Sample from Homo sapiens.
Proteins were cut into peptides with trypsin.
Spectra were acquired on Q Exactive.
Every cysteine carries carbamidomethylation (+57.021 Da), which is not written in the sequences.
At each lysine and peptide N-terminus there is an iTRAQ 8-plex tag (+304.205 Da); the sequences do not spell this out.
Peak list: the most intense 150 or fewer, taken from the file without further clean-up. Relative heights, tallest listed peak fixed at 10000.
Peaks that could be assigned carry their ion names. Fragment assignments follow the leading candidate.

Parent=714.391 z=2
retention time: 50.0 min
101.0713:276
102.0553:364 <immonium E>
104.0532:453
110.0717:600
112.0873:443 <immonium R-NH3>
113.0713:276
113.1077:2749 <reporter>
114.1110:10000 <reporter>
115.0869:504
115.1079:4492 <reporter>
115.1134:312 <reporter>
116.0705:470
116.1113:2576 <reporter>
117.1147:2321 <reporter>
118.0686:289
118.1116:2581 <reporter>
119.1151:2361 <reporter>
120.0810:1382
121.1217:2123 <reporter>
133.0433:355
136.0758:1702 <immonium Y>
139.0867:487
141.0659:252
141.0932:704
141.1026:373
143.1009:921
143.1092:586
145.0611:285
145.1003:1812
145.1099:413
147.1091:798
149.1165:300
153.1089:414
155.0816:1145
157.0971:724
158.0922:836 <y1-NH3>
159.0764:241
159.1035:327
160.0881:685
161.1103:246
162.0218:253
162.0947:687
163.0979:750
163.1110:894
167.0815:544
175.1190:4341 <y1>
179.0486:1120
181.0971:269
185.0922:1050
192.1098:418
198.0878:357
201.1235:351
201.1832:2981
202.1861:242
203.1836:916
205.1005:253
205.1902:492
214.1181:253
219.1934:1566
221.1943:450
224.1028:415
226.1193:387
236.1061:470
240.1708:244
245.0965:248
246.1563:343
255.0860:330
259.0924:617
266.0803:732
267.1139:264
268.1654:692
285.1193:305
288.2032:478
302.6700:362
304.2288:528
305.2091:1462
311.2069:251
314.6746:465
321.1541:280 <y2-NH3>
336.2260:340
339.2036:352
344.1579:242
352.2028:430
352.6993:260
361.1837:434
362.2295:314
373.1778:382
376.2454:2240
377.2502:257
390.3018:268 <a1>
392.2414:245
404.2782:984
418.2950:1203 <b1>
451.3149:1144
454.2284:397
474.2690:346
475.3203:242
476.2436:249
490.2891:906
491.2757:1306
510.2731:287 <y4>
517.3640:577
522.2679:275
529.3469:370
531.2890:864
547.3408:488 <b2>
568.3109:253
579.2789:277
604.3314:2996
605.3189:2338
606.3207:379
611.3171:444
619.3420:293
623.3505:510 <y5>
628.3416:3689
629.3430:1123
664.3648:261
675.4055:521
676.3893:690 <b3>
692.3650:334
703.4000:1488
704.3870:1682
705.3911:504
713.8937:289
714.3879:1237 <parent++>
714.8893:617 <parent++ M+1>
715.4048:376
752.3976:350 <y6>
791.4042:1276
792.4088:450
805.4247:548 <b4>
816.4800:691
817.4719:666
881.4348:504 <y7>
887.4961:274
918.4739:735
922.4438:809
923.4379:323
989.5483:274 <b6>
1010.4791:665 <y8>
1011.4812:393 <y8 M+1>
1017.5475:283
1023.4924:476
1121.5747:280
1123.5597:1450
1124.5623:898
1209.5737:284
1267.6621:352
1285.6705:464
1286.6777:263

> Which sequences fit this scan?
LEQ[Deamidated]EIATYR
Conf.: 0.99

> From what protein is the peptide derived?
Keratin, type I cytoskeletal 20 (KRT20, P35900), residues 363 to 371; it is shared, with other genes numbering 7.

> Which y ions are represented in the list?
y1, y4, y5, y6, y7 and y8.